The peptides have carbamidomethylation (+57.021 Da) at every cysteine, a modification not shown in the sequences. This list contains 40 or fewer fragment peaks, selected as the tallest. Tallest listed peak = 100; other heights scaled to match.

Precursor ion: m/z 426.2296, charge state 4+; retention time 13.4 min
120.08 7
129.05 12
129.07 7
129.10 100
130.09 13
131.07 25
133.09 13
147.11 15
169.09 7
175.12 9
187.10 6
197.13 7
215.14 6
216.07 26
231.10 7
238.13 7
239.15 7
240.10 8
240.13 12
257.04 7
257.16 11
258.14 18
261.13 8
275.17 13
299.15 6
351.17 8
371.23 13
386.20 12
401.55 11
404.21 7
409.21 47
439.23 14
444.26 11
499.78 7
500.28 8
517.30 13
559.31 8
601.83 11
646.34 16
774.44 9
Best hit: QQKAETELKELEQK - high
Modifications: none
Theoretical neutral mass: 1700.8945 Da
Backbone bonds with an ion: 8 of 13
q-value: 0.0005
Organism: Mus musculus
Residues the ladder does not order: Q1-E5, T6-E7
Fragment annotation:
147.11  y1
275.17  y2
404.21  y3
517.30  y4
646.34  y5
774.44  y6
444.26  y7++
559.31  y9++
129.10  y1-H2O
130.09  y1-NH3
257.16  y2-H2O
258.14  y2-NH3
386.20  y3-H2O
500.28  y4-NH3
499.78  y8-H2O++
240.10  b2-NH3
439.23  b4-NH3
371.23  internal-ELK

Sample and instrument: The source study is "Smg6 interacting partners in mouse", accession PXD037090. Source organism: Mus musculus. Protein cleavage by trypsin. Data were collected with HCD fragmentation on LTQ Orbitrap Elite.